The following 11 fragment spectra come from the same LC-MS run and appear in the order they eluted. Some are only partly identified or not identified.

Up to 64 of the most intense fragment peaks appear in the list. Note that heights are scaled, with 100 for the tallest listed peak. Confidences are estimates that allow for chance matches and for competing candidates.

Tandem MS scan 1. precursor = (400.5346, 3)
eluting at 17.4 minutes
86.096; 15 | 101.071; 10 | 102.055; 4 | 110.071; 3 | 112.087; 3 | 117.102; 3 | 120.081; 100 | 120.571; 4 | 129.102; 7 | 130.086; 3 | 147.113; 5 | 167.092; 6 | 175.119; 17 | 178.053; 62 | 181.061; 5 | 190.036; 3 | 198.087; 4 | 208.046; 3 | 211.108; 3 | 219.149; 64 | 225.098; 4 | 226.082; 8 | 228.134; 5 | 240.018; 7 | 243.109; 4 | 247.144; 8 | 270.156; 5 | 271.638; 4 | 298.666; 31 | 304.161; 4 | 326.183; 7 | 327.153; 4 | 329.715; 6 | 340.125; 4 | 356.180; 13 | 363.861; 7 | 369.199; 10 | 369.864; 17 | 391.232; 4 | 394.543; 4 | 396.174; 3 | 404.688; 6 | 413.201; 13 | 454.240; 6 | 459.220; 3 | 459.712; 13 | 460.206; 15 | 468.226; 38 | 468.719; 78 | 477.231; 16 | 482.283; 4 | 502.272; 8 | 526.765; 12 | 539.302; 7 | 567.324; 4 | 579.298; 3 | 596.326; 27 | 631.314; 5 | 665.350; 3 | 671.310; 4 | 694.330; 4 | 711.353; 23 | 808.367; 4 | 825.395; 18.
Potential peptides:
#1 FVQNDGGLH[Carbamidomethyl]R (90%)
Source protein: Condensin complex subunit 1 (dpy-28, Q9U2M1)
Fragment ions: 86.096 (immonium L/I), 101.071 (immonium Q), 110.071 (immonium H), 112.087 (immonium R-NH3), 120.081 (immonium F), 175.119 (y1), 219.149 (a2), 228.134 (internal VQ), 243.109 (internal QN), 247.144 (b2), 270.156 (y4++), 298.666 (y5++), 356.180 (y6++), 369.199 (y2), 404.688 (y7-NH3++), 413.201 (y7++), 468.226 (y8-H2O++), 468.719 (y8-NH3++), 477.231 (y8++), 482.283 (y3), 526.765 (y9++), 539.302 (y4), 579.298 (y5-NH3), 596.326 (y5), 694.330 (y6-NH3), 711.353 (y6), 808.367 (y7-NH3), 825.395 (y7)

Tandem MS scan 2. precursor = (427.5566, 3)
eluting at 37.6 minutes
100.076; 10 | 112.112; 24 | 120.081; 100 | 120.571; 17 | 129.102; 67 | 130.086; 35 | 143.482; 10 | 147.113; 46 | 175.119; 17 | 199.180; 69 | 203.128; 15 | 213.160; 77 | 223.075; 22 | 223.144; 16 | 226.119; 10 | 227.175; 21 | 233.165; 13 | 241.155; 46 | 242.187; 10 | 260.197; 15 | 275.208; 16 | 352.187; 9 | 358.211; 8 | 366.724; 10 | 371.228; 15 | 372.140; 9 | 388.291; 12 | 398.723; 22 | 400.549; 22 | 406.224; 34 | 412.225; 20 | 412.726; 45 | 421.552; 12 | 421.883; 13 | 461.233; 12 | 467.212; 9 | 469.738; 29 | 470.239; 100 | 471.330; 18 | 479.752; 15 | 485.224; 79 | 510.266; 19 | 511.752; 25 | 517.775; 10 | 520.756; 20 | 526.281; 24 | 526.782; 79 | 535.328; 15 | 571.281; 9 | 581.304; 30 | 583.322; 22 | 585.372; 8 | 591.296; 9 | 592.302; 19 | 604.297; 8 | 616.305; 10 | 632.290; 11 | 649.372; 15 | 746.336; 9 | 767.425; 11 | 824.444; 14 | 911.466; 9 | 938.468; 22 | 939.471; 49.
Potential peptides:
#1 [Delta:H(2)C(2)]-ITEDFNM[Oxidation]LKK (90%)
Source protein: Mitotic chromosome and X-chromosome-associated protein mix-1 (mix-1, Q09591)
Fragment ions: 112.112 (a1), 120.081 (immonium F), 129.102 (y1-H2O), 130.086 (y1-NH3), 147.113 (y1), 213.160 (a2), 223.144 (b2-H2O), 241.155 (b2), 275.208 (y2), 352.187 (b3-H2O), 366.724 (y6-CH4SO++), 388.291 (y3), 398.723 (y6++), 406.224 (precursor-CH4SO+++), 421.552 (precursor-H2O+++), 421.883 (precursor-NH3+++), 467.212 (b4-H2O), 471.330 (y4-CH4SO), 485.224 (b4), 511.752 (y8-H2O++), 520.756 (y8++), 535.328 (y4), 571.281 (y9++), 585.372 (y5-CH4SO), 604.297 (a5), 632.290 (b5), 649.372 (y5), 746.336 (b6), 911.466 (y7)

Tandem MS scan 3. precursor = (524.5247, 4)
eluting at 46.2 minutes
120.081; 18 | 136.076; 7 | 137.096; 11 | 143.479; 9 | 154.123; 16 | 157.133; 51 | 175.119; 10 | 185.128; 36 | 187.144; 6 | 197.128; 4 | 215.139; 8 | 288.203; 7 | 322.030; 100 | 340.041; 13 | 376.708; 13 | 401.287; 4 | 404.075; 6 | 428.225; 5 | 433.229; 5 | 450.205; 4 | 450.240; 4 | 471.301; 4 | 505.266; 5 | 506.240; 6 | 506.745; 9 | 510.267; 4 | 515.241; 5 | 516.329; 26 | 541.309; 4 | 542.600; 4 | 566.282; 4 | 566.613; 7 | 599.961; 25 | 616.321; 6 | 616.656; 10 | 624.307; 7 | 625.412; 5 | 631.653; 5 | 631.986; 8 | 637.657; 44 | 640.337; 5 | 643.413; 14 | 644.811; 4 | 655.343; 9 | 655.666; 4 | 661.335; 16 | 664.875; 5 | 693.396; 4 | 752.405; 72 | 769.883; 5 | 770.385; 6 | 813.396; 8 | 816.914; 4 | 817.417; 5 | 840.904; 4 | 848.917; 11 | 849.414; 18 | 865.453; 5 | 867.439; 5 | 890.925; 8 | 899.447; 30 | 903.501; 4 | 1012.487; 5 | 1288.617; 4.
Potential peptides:
#1 LALTASHINQM[Oxidation]FPNIH[Carbamidomethyl]SK (60%)
#2 LALTASHINQM[Oxidation]FPNIHSK[Carbamidomethyl] (10%)
#3 anything else (30%)
Fragment ions for the leading candidate: 120.081 (immonium F), 157.133 (a2), 185.128 (b2), 187.144 (internal LT-CO), 197.128 (internal LT-H2O), 215.139 (internal LT), 376.708 (y6++), 428.225 (y3), 450.240 (y7++), 515.241 (y8-NH3++), 541.309 (y4), 542.600 (y13+++), 566.282 (y14+++), 566.613 (y14+++ iso1), 599.961 (y15+++), 637.657 (y16+++), 644.811 (y10++), 661.335 (y17+++), 752.405 (y6), 769.883 (y12++), 770.385 (y12++ iso1), 813.396 (y13++), 816.914 (y14-CH4SO++), 817.417 (y14-CH4SO++ iso1), 848.917 (y14++), 849.414 (y14++ iso1), 867.439 (y15-CH4SO++), 890.925 (y15-NH3++), 899.447 (y15++), 903.501 (b9-H2O), 1288.617 (y10)

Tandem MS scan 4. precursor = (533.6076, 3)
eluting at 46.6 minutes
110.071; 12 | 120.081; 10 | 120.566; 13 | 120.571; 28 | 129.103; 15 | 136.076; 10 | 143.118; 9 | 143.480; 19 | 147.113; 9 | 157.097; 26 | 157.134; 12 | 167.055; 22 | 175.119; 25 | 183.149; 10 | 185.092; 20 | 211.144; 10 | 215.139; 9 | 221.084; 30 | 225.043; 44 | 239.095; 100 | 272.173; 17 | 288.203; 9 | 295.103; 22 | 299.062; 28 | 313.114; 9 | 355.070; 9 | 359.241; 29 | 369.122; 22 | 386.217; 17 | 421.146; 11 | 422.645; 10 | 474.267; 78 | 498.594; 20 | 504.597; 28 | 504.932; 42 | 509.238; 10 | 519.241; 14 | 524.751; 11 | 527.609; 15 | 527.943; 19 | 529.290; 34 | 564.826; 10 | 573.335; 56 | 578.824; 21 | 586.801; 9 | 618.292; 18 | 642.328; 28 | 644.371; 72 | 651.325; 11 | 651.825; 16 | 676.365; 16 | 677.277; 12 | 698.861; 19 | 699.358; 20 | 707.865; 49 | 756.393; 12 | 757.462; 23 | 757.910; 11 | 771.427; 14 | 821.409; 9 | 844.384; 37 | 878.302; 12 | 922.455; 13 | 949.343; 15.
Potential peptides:
#1 SPLEIHTIED[Carbamidomethyl]M[Oxidation]IK (35%)
#2 SPLEIHTIE[Carbamidomethyl]DM[Oxidation]IK (35%)
#3 anything else (30%)
Fragment ions for the leading candidate: 110.071 (immonium H), 129.103 (y1-H2O), 147.113 (y1), 157.097 (a2), 185.092 (b2), 504.597 (y12+++), 504.932 (y12+++ iso1), 527.609 (precursor-H2O+++), 527.943 (precursor-H2O+++ iso1), 586.801 (y9++), 651.325 (y10++), 651.825 (y10++ iso1), 698.861 (y11-H2O++), 699.358 (y11-NH3++), 707.865 (y11++), 756.393 (y12++), 821.409 (y6), 922.455 (y7)

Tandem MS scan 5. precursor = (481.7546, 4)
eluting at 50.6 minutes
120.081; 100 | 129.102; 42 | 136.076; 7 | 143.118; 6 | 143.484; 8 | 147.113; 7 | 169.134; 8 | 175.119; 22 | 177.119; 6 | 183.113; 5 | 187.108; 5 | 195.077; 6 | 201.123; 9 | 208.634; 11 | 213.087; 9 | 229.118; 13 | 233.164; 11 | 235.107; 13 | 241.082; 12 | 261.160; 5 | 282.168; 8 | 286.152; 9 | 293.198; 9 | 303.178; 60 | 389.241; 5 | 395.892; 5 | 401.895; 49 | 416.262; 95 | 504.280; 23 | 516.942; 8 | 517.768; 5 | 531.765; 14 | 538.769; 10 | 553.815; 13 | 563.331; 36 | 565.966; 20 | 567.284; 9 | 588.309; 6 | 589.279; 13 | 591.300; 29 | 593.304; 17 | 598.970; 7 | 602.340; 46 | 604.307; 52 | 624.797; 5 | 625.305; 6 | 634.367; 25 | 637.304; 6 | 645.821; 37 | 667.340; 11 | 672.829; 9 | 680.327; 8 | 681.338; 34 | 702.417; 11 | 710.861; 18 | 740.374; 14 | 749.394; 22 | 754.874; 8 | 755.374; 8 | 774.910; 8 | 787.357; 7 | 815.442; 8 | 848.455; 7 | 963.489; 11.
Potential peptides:
#1 IDFKANSK[Carbamidomethyl]DVDAFLQR (65%)
#2 anything else (35%)
Fragment ions: 120.081 (immonium F), 175.119 (y1), 201.123 (a2), 208.634 (y3++), 229.118 (b2), 233.164 (internal FL-CO), 261.160 (internal FL), 282.168 (y4++), 286.152 (y2-NH3), 303.178 (y2), 416.262 (y3), 504.280 (b4), 516.942 (y13+++), 538.769 (b9++), 563.331 (y4), 565.966 (y14+++), 588.309 (b10++), 604.307 (y15+++), 634.367 (y5), 637.304 (b11-NH3++), 645.821 (b11++), 672.829 (b12-NH3++), 681.338 (b12++), 710.861 (y12++), 749.394 (y6), 754.874 (b13++), 755.374 (b13++ iso1), 774.910 (y13++), 848.455 (y7), 963.489 (y8)

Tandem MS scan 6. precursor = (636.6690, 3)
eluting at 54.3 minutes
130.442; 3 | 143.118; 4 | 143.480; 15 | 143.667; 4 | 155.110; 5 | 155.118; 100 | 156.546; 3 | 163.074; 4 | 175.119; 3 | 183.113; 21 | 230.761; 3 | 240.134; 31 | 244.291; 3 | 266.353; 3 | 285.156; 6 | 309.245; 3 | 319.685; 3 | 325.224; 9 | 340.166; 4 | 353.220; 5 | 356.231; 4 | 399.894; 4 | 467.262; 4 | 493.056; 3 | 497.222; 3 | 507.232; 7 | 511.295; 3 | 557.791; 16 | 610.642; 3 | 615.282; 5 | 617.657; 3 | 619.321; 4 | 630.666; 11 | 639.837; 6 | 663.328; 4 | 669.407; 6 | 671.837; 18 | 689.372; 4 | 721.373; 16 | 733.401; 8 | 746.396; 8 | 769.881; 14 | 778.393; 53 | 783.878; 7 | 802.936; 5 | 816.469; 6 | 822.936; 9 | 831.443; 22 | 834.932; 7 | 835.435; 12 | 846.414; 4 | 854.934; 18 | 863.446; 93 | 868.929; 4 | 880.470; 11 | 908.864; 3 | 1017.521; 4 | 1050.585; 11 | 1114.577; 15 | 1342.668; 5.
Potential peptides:
#1 [Delta:H(2)C(2)]-GVGLNVNNPHFLIM[Oxidation]QGR (85%)
#2 anything else (15%)
Source protein: Mitotic chromosome and X-chromosome-associated protein mix-1 (mix-1, Q09591)
Fragment ions: 155.118 (a2), 175.119 (y1), 183.113 (b2), 240.134 (b3), 285.156 (internal GLN), 325.224 (a4), 353.220 (b4), 467.262 (b5), 507.232 (y4), 557.791 (y9++), 630.666 (precursor-H2O+++), 639.837 (y11-CH4SO++), 663.328 (y11-NH3++), 669.407 (y6-CH4SO), 671.837 (y11++), 689.372 (y12-CH4SO++), 721.373 (y12++), 733.401 (y6), 746.396 (y13-CH4SO++), 769.881 (y13-NH3++), 778.393 (y13++), 802.936 (y14-CH4SO++), 816.469 (y7-CH4SO), 831.443 (y15-CH4SO++), 834.932 (y14++), 835.435 (y14++ iso1), 854.934 (y15-NH3++), 863.446 (y15++), 880.470 (y7), 1017.521 (y8), 1050.585 (y9-CH4SO), 1114.577 (y9), 1342.668 (y11)

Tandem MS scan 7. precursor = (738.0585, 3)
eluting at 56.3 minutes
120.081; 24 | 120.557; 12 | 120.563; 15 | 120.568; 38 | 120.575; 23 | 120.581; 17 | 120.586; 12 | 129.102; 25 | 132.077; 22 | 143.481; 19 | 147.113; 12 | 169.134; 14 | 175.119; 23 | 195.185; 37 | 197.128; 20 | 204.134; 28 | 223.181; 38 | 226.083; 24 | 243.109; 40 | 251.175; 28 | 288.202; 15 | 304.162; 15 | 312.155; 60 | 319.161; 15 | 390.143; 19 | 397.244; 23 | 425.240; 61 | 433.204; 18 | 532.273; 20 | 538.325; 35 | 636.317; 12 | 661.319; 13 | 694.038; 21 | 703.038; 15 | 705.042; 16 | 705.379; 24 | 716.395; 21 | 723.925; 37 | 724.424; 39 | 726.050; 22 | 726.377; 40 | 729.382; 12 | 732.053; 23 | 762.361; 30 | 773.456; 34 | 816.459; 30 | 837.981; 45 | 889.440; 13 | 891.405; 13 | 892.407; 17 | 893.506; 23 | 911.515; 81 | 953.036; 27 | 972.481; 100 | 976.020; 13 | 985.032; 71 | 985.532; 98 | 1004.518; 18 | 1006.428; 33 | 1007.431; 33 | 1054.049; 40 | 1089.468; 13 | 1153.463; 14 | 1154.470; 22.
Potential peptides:
#1 NQM[Oxidation]FEVGNRLLGIYKIDGK as its M+1 isotope (99%)
Source protein: Chromosome condensation protein dpy-27 (dpy-27, P48996)
Fragment ions: 120.081 (immonium F), 129.102 (y1-H2O), 147.113 (y1), 204.134 (y2), 226.083 (b2-NH3), 243.109 (b2), 319.161 (y3), 390.143 (b3), 716.395 (precursor-CH4SO+++), 723.925 (y13++), 724.424 (y13++ iso1), 732.053 (precursor-NH3+++), 773.456 (y14++), 837.981 (y15++), 893.506 (y8), 911.515 (y16++), 953.036 (y17-CH4SO++), 976.020 (y17-H2O++), 985.032 (y17++), 985.532 (y17++ iso1), 1004.518 (b17++)

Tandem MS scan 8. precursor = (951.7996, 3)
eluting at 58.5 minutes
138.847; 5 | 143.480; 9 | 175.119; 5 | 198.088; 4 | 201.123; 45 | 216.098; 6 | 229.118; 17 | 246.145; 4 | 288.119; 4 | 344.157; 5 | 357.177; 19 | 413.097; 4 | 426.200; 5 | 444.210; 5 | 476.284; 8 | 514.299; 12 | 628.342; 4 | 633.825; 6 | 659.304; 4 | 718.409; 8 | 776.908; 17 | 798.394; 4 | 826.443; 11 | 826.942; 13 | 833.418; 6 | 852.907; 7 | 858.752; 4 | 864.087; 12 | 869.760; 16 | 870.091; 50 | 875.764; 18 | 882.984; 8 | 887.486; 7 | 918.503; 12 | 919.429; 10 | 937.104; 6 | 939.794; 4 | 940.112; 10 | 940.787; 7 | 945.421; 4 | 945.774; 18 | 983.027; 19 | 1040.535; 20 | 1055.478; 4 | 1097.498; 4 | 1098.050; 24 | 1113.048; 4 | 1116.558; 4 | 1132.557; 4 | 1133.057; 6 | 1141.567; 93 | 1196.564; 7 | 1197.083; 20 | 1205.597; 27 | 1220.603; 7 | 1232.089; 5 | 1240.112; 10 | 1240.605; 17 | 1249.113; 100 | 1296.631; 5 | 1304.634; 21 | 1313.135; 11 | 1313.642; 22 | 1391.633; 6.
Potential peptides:
#1 DIQSQSDDEALVTK[Carbamidomethyl]YRNDLESLTR (70%)
#2 anything else (30%)
Fragment ions: 175.119 (y1), 198.088 (internal QS-H2O), 201.123 (a2), 216.098 (internal QS), 229.118 (b2), 344.157 (internal QSQ), 357.177 (b3), 426.200 (b4-H2O), 444.210 (b4), 476.284 (y4), 633.825 (y10++), 659.304 (b6), 718.409 (y6), 776.908 (y12++), 826.443 (y13++), 826.942 (y13++ iso1), 875.764 (y22+++), 882.984 (y14++), 918.503 (y15++), 983.027 (y16++), 1040.535 (y17++), 1098.050 (y18++), 1132.557 (y19-H2O++), 1133.057 (y19-NH3++), 1141.567 (y19++), 1197.083 (y20-NH3++), 1205.597 (y20++), 1240.112 (y21-H2O++), 1240.605 (y21-NH3++), 1249.113 (y21++), 1304.634 (y22-NH3++), 1313.135 (y22++), 1313.642 (y22++ iso1)

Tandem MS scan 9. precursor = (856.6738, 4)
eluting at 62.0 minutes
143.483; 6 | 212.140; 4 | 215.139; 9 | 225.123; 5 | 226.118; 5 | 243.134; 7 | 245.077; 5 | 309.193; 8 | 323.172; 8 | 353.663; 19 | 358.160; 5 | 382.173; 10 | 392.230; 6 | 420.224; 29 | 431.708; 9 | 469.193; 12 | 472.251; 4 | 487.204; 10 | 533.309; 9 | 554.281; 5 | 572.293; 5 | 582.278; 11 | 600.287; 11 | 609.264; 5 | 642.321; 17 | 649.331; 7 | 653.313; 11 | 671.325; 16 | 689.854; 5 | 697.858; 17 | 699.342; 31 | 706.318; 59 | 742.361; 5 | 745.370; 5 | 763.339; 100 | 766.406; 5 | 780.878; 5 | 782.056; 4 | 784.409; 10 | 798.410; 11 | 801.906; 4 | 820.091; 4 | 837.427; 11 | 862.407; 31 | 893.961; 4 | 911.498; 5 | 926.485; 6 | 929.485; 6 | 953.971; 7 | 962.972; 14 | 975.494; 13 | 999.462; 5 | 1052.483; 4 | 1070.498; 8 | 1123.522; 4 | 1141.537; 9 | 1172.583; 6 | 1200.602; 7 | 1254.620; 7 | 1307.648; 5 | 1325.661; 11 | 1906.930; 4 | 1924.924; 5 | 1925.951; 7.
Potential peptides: unidentified

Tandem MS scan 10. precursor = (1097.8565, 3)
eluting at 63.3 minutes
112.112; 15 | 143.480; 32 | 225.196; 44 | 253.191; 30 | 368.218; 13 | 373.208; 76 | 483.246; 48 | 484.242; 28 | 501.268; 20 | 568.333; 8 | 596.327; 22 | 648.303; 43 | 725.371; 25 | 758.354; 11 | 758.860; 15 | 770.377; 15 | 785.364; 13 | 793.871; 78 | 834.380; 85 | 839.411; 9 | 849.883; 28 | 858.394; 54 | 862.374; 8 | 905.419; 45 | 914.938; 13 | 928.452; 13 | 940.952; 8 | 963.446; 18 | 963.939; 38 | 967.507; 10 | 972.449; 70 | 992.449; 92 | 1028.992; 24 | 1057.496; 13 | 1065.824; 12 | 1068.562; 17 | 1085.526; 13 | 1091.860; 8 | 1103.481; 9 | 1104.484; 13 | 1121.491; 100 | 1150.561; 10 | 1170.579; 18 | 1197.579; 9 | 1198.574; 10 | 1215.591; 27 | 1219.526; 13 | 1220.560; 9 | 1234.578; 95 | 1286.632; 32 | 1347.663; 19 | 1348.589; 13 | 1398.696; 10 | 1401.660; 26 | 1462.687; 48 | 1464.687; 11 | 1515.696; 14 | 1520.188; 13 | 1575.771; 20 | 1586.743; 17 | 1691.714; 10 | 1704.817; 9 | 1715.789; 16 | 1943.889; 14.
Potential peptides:
#1 IIDDLENK[Carbamyl]TMADNAELDIIESAWM[Oxidation]QPEK (90%)
Source protein: Chromosome condensation protein dpy-27 (dpy-27, P48996)
Fragment ions: 373.208 (y3), 484.242 (y4-NH3), 501.268 (y4), 648.303 (y5), 785.364 (b14-H2O++), 834.380 (y6), 849.883 (b15-H2O++), 905.419 (y7), 928.452 (y8-CH4SO), 963.939 (b17-H2O++), 992.449 (y8), 1057.496 (y9-CH4SO), 1103.481 (y9-H2O), 1121.491 (y9), 1150.561 (b20++), 1170.579 (y10-CH4SO), 1198.574 (b10-H2O), 1234.578 (y10), 1347.663 (y11), 1398.696 (y12-CH4SO), 1462.687 (y12), 1575.771 (y13), 1704.817 (y14)

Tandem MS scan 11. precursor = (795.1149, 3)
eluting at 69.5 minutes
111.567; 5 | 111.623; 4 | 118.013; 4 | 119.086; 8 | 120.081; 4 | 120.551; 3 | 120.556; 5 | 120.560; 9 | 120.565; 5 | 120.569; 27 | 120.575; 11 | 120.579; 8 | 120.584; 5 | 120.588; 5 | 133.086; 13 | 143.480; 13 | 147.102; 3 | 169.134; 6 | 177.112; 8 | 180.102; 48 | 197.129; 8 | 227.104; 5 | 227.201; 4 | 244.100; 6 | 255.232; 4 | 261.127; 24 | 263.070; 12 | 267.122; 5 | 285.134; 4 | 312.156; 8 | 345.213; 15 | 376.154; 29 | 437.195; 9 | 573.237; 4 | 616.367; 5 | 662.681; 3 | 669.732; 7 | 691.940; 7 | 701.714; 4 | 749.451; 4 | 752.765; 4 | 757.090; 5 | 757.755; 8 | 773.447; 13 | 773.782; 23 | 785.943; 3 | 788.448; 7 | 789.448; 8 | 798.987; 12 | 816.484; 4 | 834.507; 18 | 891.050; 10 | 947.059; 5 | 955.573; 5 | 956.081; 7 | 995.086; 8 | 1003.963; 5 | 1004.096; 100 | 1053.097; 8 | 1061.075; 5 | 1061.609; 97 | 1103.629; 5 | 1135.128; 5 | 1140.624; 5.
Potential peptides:
#1 LM[Oxidation]DPELAVDALRIISILGTPTK as its M+1 isotope (99%)
Source protein: Condensin complex subunit 1 (dpy-28, Q9U2M1)
Fragment ions: 197.129 (b2-CH4SO), 227.104 (internal PE), 261.127 (b2), 263.070 (internal M[Oxidation]D), 312.156 (b3-CH4SO), 345.213 (y3), 376.154 (b3), 616.367 (y6), 669.732 (y19+++), 691.940 (y13++), 749.451 (y14++), 757.090 (y21+++), 773.447 (precursor-CH4SO+++), 773.782 (precursor-CH4SO+++ iso1), 798.987 (y15++), 816.484 (y8), 834.507 (y16++), 891.050 (y17++), 947.059 (y18-NH3++), 955.573 (y18++), 956.081 (y18++ iso1), 995.086 (y19-H2O++), 1004.096 (y19++), 1053.097 (y20-NH3++), 1061.609 (y20++), 1135.128 (y21++)

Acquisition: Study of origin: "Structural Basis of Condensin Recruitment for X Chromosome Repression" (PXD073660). Origin (species): Caenorhabditis elegans. The sample: treatment: BS3 cross-linking; dose: 0.5 mM BS3; extract: in-gel trypsin digest of cross-linked bands. The proteins underwent trypsin digestion. The data come from Orbitrap Ascend.